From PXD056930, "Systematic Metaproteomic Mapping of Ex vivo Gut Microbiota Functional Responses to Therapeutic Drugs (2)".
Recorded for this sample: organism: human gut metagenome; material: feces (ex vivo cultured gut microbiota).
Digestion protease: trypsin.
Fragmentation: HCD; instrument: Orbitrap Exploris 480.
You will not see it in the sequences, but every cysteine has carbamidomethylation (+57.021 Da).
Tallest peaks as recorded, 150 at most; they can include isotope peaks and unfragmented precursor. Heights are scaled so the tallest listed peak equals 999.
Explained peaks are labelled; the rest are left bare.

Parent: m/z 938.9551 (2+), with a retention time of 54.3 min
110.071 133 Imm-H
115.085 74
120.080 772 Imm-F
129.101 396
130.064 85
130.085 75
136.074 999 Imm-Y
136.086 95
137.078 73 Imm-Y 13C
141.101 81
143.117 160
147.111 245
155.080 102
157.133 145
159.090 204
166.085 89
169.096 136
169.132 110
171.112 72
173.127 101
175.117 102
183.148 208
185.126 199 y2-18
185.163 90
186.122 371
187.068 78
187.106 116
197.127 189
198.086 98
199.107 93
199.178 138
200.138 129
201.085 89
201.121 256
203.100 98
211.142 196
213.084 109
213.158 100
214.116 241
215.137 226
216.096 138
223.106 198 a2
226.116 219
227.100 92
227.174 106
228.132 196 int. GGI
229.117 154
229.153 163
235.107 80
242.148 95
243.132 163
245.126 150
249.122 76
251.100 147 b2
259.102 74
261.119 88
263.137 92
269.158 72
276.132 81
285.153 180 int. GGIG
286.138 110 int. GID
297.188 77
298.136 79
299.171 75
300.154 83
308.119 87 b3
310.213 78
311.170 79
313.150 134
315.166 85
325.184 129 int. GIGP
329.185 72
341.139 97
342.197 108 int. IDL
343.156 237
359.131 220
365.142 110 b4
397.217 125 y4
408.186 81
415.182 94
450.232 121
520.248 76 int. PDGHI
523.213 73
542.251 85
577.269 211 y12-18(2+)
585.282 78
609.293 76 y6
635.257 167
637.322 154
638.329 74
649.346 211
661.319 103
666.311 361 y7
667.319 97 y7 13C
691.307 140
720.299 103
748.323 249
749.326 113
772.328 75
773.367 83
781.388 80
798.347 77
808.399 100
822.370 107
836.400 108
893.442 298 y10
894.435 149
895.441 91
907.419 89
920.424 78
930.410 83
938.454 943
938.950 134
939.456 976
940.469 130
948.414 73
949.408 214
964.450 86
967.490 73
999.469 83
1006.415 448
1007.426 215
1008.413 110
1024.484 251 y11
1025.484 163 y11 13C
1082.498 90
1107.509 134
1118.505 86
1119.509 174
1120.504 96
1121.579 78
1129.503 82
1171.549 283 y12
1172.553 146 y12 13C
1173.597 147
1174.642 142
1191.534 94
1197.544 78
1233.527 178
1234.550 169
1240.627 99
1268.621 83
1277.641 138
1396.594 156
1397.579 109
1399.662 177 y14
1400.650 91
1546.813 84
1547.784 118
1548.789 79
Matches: {"SYGGIDLFMGGIGPDGHIA": "highly likely, 90%"}
Calculated monoisotopic mass: 1875.8825 Da
Matched intensity: 25%
Cleavages seen: 10 of 18
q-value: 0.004
Peptide ends: one end was not made by the enzyme
Residues the ladder does not order: S1-Y2, D6-L7, G10-I12, P14-D15, G16-A19